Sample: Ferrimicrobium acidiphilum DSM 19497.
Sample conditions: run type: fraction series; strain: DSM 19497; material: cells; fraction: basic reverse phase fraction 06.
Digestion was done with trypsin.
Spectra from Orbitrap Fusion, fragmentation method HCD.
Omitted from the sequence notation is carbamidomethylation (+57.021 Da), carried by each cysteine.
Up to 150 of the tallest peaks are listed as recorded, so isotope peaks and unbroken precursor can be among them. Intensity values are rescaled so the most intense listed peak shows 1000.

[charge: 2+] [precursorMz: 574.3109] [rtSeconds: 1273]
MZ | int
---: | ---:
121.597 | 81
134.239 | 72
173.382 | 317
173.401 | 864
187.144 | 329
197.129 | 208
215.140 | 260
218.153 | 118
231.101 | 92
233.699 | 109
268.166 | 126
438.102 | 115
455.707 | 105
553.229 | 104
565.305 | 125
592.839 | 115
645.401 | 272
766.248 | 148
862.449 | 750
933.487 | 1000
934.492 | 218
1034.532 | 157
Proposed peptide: LTAGCGATVVAK (prob. 0.90)
Calculated mass: 1146.6067 Da; Explained intensity: 63%; Cleavages seen: 5 of 11; Source protein: Cysteine synthase (cysK1, A0A0D8FRU4); Species: Ferrimicrobium acidiphilum; Residues whose order the peaks leave open: G4-C5, G6-V10, A11-K12
Peak annotations:
933.487 y10
862.449 y9
187.144 a2
645.401 y7
215.140 b2
934.492 y10+i
197.129 b2-H2O
1034.532 y11
268.166 b3-H2O
565.305 prec-H2O(2+)
218.153 y2